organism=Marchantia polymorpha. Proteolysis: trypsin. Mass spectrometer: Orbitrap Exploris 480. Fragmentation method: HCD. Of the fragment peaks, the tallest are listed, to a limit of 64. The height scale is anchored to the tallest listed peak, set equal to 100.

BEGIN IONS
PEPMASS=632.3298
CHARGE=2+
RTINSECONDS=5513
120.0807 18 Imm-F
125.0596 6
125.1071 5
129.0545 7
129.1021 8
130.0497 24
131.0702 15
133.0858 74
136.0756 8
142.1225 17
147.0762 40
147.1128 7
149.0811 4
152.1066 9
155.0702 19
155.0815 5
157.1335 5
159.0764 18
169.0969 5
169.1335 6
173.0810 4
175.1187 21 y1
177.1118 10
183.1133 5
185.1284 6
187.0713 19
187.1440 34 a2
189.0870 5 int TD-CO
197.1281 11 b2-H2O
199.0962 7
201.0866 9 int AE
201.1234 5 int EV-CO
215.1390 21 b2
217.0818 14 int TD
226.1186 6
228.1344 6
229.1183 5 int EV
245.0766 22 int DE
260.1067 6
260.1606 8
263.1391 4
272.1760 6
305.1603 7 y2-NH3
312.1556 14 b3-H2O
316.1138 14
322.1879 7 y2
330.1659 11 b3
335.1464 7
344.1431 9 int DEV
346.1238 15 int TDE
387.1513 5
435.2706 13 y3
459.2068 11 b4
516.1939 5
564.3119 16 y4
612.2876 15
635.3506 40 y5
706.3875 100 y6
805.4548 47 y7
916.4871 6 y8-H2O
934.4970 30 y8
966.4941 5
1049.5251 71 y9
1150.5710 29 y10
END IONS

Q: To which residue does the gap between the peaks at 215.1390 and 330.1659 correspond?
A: Delta = 115.0269; match: aspartate (D) (residue mass 115.0269).

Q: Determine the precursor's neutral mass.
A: From (m/z − 1.00728) × 2 we get 1262.645 Da.

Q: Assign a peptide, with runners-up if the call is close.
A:
* LTDEVAAELFR 99%

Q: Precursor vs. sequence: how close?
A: Calculation gives m/z 632.3326, hence an error of -4.4 ppm.

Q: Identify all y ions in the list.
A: y1, y2, y3, y4, y5, y6, y7, y8, y9 and y10.

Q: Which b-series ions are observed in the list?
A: b2, b3 and b4.

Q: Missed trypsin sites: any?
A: There are none.